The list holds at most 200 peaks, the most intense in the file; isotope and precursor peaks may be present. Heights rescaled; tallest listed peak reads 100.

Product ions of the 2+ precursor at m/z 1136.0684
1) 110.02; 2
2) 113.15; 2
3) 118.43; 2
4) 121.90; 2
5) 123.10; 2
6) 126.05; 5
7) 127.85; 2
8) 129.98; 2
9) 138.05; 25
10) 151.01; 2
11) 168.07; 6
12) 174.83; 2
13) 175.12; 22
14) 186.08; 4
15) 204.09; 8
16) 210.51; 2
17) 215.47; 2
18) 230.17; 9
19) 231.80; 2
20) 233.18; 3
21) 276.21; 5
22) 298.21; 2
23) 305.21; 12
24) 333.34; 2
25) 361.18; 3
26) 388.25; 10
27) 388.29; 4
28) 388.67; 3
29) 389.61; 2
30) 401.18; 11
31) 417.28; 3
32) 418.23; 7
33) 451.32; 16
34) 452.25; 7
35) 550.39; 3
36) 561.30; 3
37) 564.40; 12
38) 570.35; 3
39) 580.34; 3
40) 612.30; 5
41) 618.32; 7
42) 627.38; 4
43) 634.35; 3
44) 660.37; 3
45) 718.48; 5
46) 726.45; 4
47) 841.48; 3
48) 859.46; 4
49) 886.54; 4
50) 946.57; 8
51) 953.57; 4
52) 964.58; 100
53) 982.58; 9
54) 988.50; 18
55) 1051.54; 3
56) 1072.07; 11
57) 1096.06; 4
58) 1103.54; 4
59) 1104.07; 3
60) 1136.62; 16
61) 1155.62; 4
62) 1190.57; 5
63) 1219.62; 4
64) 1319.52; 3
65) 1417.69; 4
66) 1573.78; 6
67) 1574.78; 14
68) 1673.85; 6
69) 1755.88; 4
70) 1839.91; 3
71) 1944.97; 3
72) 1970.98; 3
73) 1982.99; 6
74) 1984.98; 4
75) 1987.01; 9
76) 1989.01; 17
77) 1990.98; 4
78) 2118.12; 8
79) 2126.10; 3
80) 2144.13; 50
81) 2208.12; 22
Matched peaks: 175.12 -> y1+ | 988.50 -> y9+ | 305.21 -> intact tag | 618.32 -> y6+ | 452.25 -> b1+ | 1573.78 -> y15+ | 1190.57 -> y11+ | 1219.62 -> b9-CH4SO+ | 859.46 -> y8+ | 1103.54 -> y10+ | 1755.88 -> y17-CH4SO+ | 1417.69 -> y13+ | 1104.07 -> p-CH4SO++ | 561.30 -> y5+ | 361.18 -> y3+ | 634.35 -> b3-CH4SO+
Likeliest peptide: (+304.21)-M(+15.99)M(+15.99)VGVNISDEQLGSIADR (prob. 90%)
Share of listed intensity explained: 18%; Bond coverage: 11 of 17; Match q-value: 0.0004; Protein's organism: Mus musculus; Precursor neutral mass: 2270.122 Da

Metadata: The sample was obtained from Mus musculus. Tissue pulverised in liquid nitrogen; whole-tissue lysate in Laemmli buffer or low-soluble fraction after SDS/water washes; S-Trap trypsin digestion, TMT16plex labelling, high-pH RP fractionation; nano-LC C18 on Orbitrap Fusion Lumos, positive DDA. Sample details: strain: C57BL/6J; genotype: wild type; mixed in run: ages 6, 15, 24 and 30 months. Cleaved with trypsin. Acquired on Orbitrap Fusion Lumos.